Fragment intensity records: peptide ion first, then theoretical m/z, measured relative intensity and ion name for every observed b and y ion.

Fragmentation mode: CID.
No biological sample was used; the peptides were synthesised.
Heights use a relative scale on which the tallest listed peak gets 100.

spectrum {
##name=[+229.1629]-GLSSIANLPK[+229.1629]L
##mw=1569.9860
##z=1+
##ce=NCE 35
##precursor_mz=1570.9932
m/z	intensidade	atribuição
985.588	100.0	b(8)
872.504	65.0	b(7)
586.413	55.0	y(3)
1439.899	42.0	b(10)
758.461	18.0	b(6)
884.577	18.0	y(6)
687.424	14.0	b(5)
813.540	13.0	y(5)
574.340	10.0	b(4)
699.497	10.0	y(4)
1171.725	10.0	y(9)
1084.693	6.0	y(8)
997.661	5.0	y(7)
1284.809	4.0	y(10)
487.308	3.0	b(3)
1082.641	3.0	b(9)
}

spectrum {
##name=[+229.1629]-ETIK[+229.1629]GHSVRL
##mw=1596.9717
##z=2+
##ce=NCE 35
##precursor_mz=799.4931
m/z	intensidade	atribuição
733.946	100.0	b(9)²⁺
620.390	65.0	y(9)²⁺
668.384	34.0	y(6)
1239.773	18.0	y(9)
930.602	17.0	b(4)
1025.642	17.0	y(7)
655.895	14.0	b(8)²⁺
611.362	13.0	y(5)
359.213	10.0	b(1)
474.303	9.0	y(4)
987.624	9.0	b(5)
1124.683	9.0	b(6)
460.260	8.0	b(2)
562.845	8.0	b(6)²⁺
606.361	8.0	b(7)²⁺
1138.726	8.0	y(8)
569.867	6.0	y(8)²⁺
573.345	6.0	b(3)
1310.783	6.0	b(8)
1211.715	5.0	b(7)
513.325	4.0	y(7)²⁺
387.271	3.0	y(3)
288.203	2.0	y(2)
}

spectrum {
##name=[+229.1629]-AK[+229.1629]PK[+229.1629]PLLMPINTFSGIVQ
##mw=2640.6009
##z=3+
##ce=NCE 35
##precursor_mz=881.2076
m/z	intensidade	atribuição
755.518	100.0	b(3)
1142.197	66.0	b(15)²⁺
832.549	61.0	b(9)²⁺
1198.739	31.0	b(16)²⁺
784.022	24.0	b(8)²⁺
1070.170	21.0	b(13)²⁺
1113.686	15.0	b(14)²⁺
946.112	10.0	b(11)²⁺
996.636	10.0	b(12)²⁺
658.465	8.0	b(2)
718.502	7.0	b(7)²⁺
889.091	5.0	b(10)²⁺
556.892	2.0	b(4)²⁺
661.960	2.0	b(6)²⁺
1248.273	2.0	b(17)²⁺
865.441	1.0	y(8)
1112.776	1.0	b(4)
}

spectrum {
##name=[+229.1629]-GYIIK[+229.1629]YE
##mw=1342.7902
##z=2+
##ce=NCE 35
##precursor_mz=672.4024
m/z	intensidade	atribuição
517.344	100.0	b(5)²⁺
598.876	81.0	b(6)²⁺
563.339	63.0	b(3)
781.466	46.0	y(4)
450.255	40.0	b(2)
894.550	37.0	y(5)
1057.613	15.0	y(6)
676.423	14.0	b(4)
287.192	12.0	b(1)
529.310	2.0	y(6)²⁺
311.124	1.0	y(2)
668.382	1.0	y(3)
1033.681	1.0	b(5)
}

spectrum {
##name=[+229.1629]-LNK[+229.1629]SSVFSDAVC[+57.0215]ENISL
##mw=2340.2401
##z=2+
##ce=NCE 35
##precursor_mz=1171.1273
m/z	intensidade	atribuição
1005.522	100.0	b(14)²⁺
1062.064	90.0	b(15)²⁺
1105.580	39.0	b(16)²⁺
718.911	33.0	b(9)²⁺
948.500	28.0	b(13)²⁺
1107.499	27.0	y(10)
803.964	19.0	b(11)²⁺
1436.815	16.0	b(9)
1087.688	14.0	b(6)
754.430	13.0	b(10)²⁺
1606.921	13.0	b(11)
883.979	9.0	b(12)²⁺
1234.756	6.0	b(7)
1507.852	6.0	b(10)
814.555	5.0	b(3)
1000.004	5.0	y(16)²⁺
905.440	4.0	y(8)
988.619	4.0	b(5)
1321.788	4.0	b(8)
661.398	2.0	b(8)²⁺
901.587	2.0	b(4)
735.334	1.0	y(6)
1020.467	1.0	y(9)
}

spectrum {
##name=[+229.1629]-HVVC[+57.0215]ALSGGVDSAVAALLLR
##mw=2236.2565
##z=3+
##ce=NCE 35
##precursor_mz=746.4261
m/z	intensidade	atribuição
862.454	100.0	b(16)²⁺
826.551	85.8	y(8)
791.416	79.8	b(14)²⁺
975.538	74.8	b(18)²⁺
755.514	67.7	y(7)
555.800	64.6	b(9)²⁺
656.445	59.6	y(6)
605.334	56.5	b(10)²⁺
585.408	52.5	y(5)
662.848	46.5	b(11)²⁺
706.364	44.4	b(12)²⁺
918.996	43.4	b(17)²⁺
725.397	41.4	b(4)
1028.610	41.4	y(10)
514.371	38.4	y(4)
1032.080	38.4	b(19)²⁺
401.287	35.4	y(3)
664.880	24.2	y(14)²⁺
756.941	23.2	y(16)²⁺
398.720	21.2	b(5)²⁺
288.203	20.2	y(2)
913.583	19.2	y(9)
796.434	18.2	b(5)
455.263	16.2	b(6)²⁺
909.518	14.1	b(6)
592.854	13.1	y(12)²⁺
498.779	12.1	b(7)²⁺
721.422	12.1	y(15)²⁺
565.366	10.1	b(3)
527.289	9.1	b(8)²⁺
996.550	9.1	b(7)
1241.721	9.1	y(13)
1184.700	8.1	y(12)
1328.753	7.1	y(14)
363.202	6.1	b(4)²⁺
1127.678	6.1	y(11)
886.490	5.1	y(18)²⁺
378.261	4.0	y(7)²⁺
457.295	4.0	y(9)²⁺
466.298	4.0	b(2)
1053.571	4.0	b(8)
1110.593	4.0	b(9)
367.229	3.0	b(1)
564.343	3.0	y(11)²⁺
621.364	3.0	y(13)²⁺
1209.661	2.0	b(10)
293.208	1.0	y(5)²⁺
836.956	1.0	y(17)²⁺
936.025	1.0	y(19)²⁺
}

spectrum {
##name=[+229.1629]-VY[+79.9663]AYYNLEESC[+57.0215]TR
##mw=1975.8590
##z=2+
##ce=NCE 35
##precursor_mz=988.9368
m/z	intensidade	atribuição
1325.602	100.0	b(8)
806.369	99.0	b(4)
1171.505	95.0	y(9)
652.272	94.0	y(5)
894.399	85.0	y(7)
1196.559	82.0	b(7)
969.432	81.0	b(5)
523.229	79.0	y(4)
1454.644	77.0	b(9)
1008.441	74.0	y(8)
1083.475	72.0	b(6)
1334.568	53.0	y(10)
781.315	50.0	y(6)
1648.635	49.0	y(12)
643.305	40.0	b(3)
572.268	38.0	b(2)
1405.605	35.0	y(11)
329.239	33.0	b(1)
504.724	14.0	y(8)²⁺
1802.755	14.0	b(12)
447.703	13.0	y(7)²⁺
436.197	12.0	y(3)
1541.676	8.0	b(10)
824.821	6.0	y(12)²⁺
586.256	5.0	y(9)²⁺
703.306	5.0	y(11)²⁺
}

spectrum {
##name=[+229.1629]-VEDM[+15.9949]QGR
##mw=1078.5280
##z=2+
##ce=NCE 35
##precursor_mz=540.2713
m/z	intensidade	atribuição
573.308	100.0	b(3)
507.234	95.0	y(4)
458.281	12.0	b(2)
376.156	10.0	y(6)²⁺
905.424	10.0	b(6)
329.239	6.0	b(1)
622.261	5.0	y(5)
720.344	5.0	b(4)
751.304	5.0	y(6)
175.119	3.0	y(1)
360.199	3.0	y(3)
848.402	3.0	b(5)
232.140	2.0	y(2)
}

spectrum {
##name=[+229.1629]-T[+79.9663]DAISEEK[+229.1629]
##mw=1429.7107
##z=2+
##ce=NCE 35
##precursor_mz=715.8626
m/z	intensidade	atribuição
905.514	100.0	y(6)
526.211	69.0	b(2)
1020.541	52.0	y(7)
505.318	39.0	y(2)
721.393	37.0	y(4)
376.276	36.0	y(1)
597.248	31.0	b(3)
834.477	31.0	y(5)
411.184	28.0	b(1)
634.361	24.0	y(3)
1055.450	14.0	b(7)
926.407	9.0	b(6)
797.364	4.0	b(5)
710.332	2.0	b(4)
}

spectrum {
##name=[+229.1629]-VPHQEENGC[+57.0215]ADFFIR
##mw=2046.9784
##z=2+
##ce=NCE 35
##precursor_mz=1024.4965
m/z	intensidade	atribuição
860.381	100.0	y(14)²⁺
1719.754	92.5	y(14)
582.340	67.5	y(4)
985.456	50.0	y(8)
1466.653	42.5	b(11)
329.239	22.5	b(1)
1099.499	22.5	y(9)
1357.584	20.0	y(11)
733.830	17.5	b(11)²⁺
1228.542	17.5	y(10)
1485.643	17.5	y(12)
811.854	12.5	y(13)²⁺
691.409	10.0	b(4)
820.451	10.0	b(5)
949.494	10.0	b(6)
697.367	7.5	y(5)
807.364	7.5	b(12)²⁺
928.435	7.5	y(7)
435.271	5.0	y(3)
563.350	5.0	b(3)
768.404	5.0	y(6)
880.899	5.0	b(13)²⁺
1351.626	5.0	b(10)
1873.874	5.0	b(14)
640.798	2.5	b(9)²⁺
676.317	2.5	b(10)²⁺
}

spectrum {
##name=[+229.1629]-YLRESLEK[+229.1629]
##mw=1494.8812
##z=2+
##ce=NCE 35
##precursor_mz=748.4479
m/z	intensidade	atribuição
1120.620	100.0	b(7)
376.276	88.1	y(1)
705.434	68.4	y(4)
662.419	48.7	b(3)
834.477	39.5	y(5)
560.814	31.6	b(7)²⁺
791.461	31.6	b(4)
393.234	21.1	b(1)
505.318	21.1	y(2)
506.318	19.7	b(2)
618.402	19.7	y(3)
1103.662	19.7	y(7)
991.577	15.8	b(6)
552.335	13.2	y(7)²⁺
990.578	10.5	y(6)
496.292	9.2	b(6)²⁺
878.493	7.9	b(5)
}

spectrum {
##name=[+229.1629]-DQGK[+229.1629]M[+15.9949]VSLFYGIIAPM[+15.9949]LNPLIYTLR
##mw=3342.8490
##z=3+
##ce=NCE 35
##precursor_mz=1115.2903
m/z	intensidade	atribuição
999.560	100.0	b(14)²⁺
1346.750	87.0	y(11)
964.042	61.0	b(13)²⁺
907.500	41.0	b(12)²⁺
1417.787	37.0	y(12)
875.535	23.0	y(7)
1530.871	21.0	y(13)
850.992	20.0	y(15)²⁺
932.524	16.0	y(16)²⁺
1396.778	14.0	b(21)²⁺
673.879	12.0	y(11)²⁺
822.481	12.0	y(14)²⁺
740.915	9.0	b(9)²⁺
1283.694	8.0	b(19)²⁺
989.578	7.0	y(8)
1700.977	7.0	y(15)
552.314	6.0	y(4)
709.397	6.0	y(12)²⁺
1235.168	6.0	b(18)²⁺
1998.113	6.0	b(14)
667.381	5.0	b(8)²⁺
1178.146	5.0	b(17)²⁺
1340.236	4.0	b(20)²⁺
1478.310	4.0	b(22)²⁺
1643.955	4.0	y(14)
1927.076	4.0	b(13)
665.398	3.0	y(5)
1813.992	3.0	b(12)
1864.040	3.0	y(16)
345.197	2.0	b(1)
1102.662	2.0	y(9)
1229.168	2.0	y(21)²⁺
1249.697	2.0	y(10)
1480.823	2.0	b(9)
1500.337	2.0	y(24)²⁺
1528.834	2.0	b(23)²⁺
610.839	1.0	b(7)²⁺
1034.570	1.0	b(5)
1048.087	1.0	b(15)²⁺
1333.755	1.0	b(8)
1436.307	1.0	y(23)²⁺
1585.376	1.0	b(24)²⁺
}

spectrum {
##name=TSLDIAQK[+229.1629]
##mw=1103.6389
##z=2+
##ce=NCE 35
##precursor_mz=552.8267
m/z	intensidade	atribuição
575.371	100.0	y(3)
504.334	59.0	y(2)
530.282	50.0	b(5)
376.276	49.0	y(1)
458.787	27.0	y(6)²⁺
601.319	22.0	b(6)
417.198	19.0	b(4)
729.378	18.0	b(7)
803.482	18.0	y(5)
688.456	16.0	y(4)
502.303	13.0	y(7)²⁺
402.245	3.0	y(5)²⁺
189.087	2.0	b(2)
344.731	2.0	y(4)²⁺
916.567	2.0	y(6)
302.171	1.0	b(3)
}

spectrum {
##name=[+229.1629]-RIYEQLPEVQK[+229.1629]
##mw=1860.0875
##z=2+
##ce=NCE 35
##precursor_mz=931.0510
m/z	intensidade	atribuição
829.498	100.0	y(5)
791.461	50.0	b(4)
1258.699	44.0	b(8)
1032.604	43.0	b(6)
603.403	42.0	y(3)
1070.641	30.0	y(7)
376.276	24.0	y(1)
504.334	23.0	y(2)
1485.826	17.0	b(10)
942.582	16.0	y(6)
1357.768	16.0	b(9)
919.520	13.0	b(5)
386.271	10.0	b(1)
1475.831	10.0	y(10)
662.419	8.0	b(3)
1362.747	8.0	y(9)
1199.683	7.0	y(8)
629.853	6.0	b(8)²⁺
743.417	6.0	b(10)²⁺
732.445	5.0	y(4)
499.355	3.0	b(2)
679.388	3.0	b(9)²⁺
1129.657	3.0	b(7)
471.795	2.0	y(6)²⁺
460.264	1.0	b(5)²⁺
516.806	1.0	b(6)²⁺
600.345	1.0	y(8)²⁺
}